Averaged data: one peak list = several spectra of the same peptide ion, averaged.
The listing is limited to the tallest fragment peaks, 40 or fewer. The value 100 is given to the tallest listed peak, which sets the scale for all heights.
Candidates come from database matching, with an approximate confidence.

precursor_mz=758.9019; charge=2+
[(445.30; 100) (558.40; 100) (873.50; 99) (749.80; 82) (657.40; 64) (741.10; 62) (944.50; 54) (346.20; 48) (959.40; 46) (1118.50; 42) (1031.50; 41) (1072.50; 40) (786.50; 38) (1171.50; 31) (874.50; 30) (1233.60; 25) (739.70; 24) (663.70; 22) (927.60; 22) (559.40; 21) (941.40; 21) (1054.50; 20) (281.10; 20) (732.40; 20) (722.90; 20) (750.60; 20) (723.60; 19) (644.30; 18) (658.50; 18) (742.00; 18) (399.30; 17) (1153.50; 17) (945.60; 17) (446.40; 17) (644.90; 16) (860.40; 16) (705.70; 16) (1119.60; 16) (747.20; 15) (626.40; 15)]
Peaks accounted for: 346.20 -> y3, 399.30 -> b4, 445.30 -> y4, 446.40 -> y4 iso1, 558.40 -> y5, 559.40 -> y5 iso1, 626.40 -> b7-H2O, 644.30 -> b7, 657.40 -> y6, 658.50 -> y6 iso1, 749.80 -> parent-H2O++, 786.50 -> y7, 860.40 -> b9, 873.50 -> y8, 874.50 -> y8 iso1, 941.40 -> b10-H2O, 944.50 -> y9, 945.60 -> y9 iso1, 959.40 -> b10, 1031.50 -> y10, 1054.50 -> b11-H2O, 1072.50 -> b11, 1118.50 -> y11, 1119.60 -> y11 iso1, 1171.50 -> b12, 1233.60 -> y12
Suggested sequence: LGIDSSASEVIVNGR
Match confidence: 0.99
PTMs: none | From protein: UDP-glucose:glycoprotein glucosyltransferase (gpt1, Q09140) | Stretches of unproven order: L1-I3, N13-R15

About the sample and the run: Species: Schizosaccharomyces pombe. Precursor fragmentation: CID. Fragment m/z values are accurate only to about 0.5.